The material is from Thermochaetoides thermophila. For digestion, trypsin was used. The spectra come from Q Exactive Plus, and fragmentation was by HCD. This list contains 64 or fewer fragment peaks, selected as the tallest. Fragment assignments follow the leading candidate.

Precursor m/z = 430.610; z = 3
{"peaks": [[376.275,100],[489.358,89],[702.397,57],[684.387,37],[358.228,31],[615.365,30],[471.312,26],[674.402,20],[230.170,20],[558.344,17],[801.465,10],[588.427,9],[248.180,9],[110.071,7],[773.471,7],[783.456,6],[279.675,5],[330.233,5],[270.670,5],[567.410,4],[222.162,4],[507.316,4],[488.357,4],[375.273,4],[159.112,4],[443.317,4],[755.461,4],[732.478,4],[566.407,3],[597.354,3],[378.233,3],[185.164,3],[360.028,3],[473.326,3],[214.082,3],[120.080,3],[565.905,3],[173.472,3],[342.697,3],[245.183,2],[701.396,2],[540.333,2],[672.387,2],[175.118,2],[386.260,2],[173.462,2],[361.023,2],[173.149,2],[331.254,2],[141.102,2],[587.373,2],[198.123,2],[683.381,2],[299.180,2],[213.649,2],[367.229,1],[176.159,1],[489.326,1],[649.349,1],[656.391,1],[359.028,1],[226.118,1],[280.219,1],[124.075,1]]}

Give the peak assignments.
376.28 = y1 +K(+229.16) | 489.36 = y2 +I | 245.18 = y2++ | 588.43 = y3 +V | 732.48 = y5 +GS | 358.23 = b1 +(+229.16)-Q | 471.31 = b2 +I | 558.34 = b3 +S | 615.37 = b4 +G | 702.40 = b5 +S | 801.47 = b6 +V | 540.33 = b3-H2O | 597.35 = b4-H2O | 684.39 = b5-H2O | 783.46 = b6-H2O | 330.23 = a1 | 443.32 = a2 | 587.37 = a4 | 674.40 = a5 | 773.47 = a6 | 230.17 = tag ion

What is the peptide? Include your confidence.
(+229.16)-QISGSVIK(+229.16)
Estimated confidence: very high, 99%

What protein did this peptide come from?
Putative pab1-binding protein (CTHT_0061050, G0SF74, Chaetomium thermophilum), residues 437 to 444.

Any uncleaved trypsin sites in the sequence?
None were missed.